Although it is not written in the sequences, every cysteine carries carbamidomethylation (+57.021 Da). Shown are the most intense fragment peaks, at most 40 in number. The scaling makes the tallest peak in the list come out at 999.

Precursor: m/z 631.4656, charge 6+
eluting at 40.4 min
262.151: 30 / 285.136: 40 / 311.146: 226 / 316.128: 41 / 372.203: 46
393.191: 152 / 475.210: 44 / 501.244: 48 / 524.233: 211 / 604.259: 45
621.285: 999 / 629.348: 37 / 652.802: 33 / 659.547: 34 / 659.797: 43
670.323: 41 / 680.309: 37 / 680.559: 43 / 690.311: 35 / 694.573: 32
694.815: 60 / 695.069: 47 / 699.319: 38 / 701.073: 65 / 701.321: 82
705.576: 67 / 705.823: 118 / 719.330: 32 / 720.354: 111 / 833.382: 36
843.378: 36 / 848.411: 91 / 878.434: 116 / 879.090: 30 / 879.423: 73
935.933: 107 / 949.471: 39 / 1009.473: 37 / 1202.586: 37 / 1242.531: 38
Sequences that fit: {"GKWEKPFEAEHTSVEDFHVDEHTTVQVPMMSR": "90%"}
Mods: none
Calculated mass: 3782.7457 Da
Cleavages seen: 13 of 31
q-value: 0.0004
Residues the ladder does not order: G1-W3, K5-E10, T12-D16, H18-E21, H22-V25, S31-R32
Peak identities: y2 (262.151), y3 (393.191), y4 (524.233), y5 (621.285), y5²⁺ (311.146), y6 (720.354), y7 (848.411), b3 (372.203), b4 (501.244), b10 (1202.586), b11²⁺ (670.323), b16²⁺ (935.933), b17²⁺ (1009.473), b21³⁺ (833.382), y5-NH3 (604.259), FH internal (285.136), WE internal (316.128)

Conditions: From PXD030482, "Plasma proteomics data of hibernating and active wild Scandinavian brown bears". The origin of the sample is Ursus arctos arctos. Conditions of this sample: material: blood plasma (EDTA); extract: 50K MWCO filter permeate. The proteins underwent trypsin digestion. Note that the data were acquired on Q Exactive HF with HCD fragmentation.